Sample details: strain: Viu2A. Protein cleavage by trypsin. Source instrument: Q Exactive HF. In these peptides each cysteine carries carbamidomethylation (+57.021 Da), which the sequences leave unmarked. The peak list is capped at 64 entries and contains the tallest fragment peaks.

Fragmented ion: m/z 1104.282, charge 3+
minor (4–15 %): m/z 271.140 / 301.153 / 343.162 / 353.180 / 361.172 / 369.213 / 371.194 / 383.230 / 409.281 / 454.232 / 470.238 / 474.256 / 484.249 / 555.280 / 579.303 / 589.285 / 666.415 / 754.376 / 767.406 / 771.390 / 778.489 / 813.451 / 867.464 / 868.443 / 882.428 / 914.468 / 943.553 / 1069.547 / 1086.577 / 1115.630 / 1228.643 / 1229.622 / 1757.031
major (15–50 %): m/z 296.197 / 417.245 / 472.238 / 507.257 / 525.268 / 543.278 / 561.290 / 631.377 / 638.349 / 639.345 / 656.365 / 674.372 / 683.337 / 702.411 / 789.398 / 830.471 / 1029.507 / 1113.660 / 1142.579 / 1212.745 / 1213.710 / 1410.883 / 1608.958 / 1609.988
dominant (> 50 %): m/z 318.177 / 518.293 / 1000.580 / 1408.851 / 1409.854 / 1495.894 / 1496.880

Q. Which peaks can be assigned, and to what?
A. 271.140 int AAQ, 296.197 int PVV, 301.153 y3-NH3, 318.177 y3, 361.172 int STTA, 369.213 int PTVA, 371.194 b4-H2O, 383.230 int SPVV, 409.281 int PVVL, 417.245 y4, 472.238 b5-H2O, 518.293 y5, 543.278 b6-H2O, 561.290 b6, 631.377 y6, 656.365 b7-H2O, 674.372 b7, 702.411 y7, 771.390 b8-H2O, 789.398 b8, 813.451 y8-NH3, 830.471 y8, 868.443 b9-H2O, 943.553 y9, 1000.580 y10, 1086.577 b11, 1113.660 y11, 1212.745 y12, 1228.643 b13, 1408.851 y14, 1409.854 y14 13C, 1495.894 y15, 1608.958 y16

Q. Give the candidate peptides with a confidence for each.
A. TVSTTAIDPTVAAGAAQFLSPVVLGLQALTVNGK, probability 99%